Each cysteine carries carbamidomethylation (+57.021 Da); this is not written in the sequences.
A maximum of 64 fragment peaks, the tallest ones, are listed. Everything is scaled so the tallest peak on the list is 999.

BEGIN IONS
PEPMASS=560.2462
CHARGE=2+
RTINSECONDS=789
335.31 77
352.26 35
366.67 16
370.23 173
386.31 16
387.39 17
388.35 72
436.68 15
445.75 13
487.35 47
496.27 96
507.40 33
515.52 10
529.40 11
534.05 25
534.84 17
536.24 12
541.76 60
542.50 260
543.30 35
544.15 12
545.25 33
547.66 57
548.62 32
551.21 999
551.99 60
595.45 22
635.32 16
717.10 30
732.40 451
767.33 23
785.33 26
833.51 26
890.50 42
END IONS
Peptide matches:
* GATGTPQGDCR 0.99
Calculated mass: 1118.4775 Da; Bonds covered: 6 of 10; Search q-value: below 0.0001; Neutral mass: 1118.478 Da; Stretches of unproven order: G1-A2, P6-Q7, G8-D9, C10-R11
Peak assignments: y(2) 335.31; b(5)-H2O 370.23; b(5) 388.35; y(9)++ 496.27; y(4) 507.40; parent-H2O++ 551.21; b(7)-H2O 595.45; y(6) 732.40; y(7) 833.51; y(8) 890.50

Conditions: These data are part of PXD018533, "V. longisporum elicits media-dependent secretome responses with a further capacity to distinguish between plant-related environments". The sample under study is from Verticillium longisporum. The sample: strain: Vl43; material: culture supernatant (exoproteome); medium: simulated xylem medium; time: 4 days in test medium after 4 days pre-culture. Digestion was done with trypsin. Tandem mass spectra were obtained on LTQ Orbitrap Velos by means of CID fragmentation. Expect fragment mass errors of up to 0.5 m/z.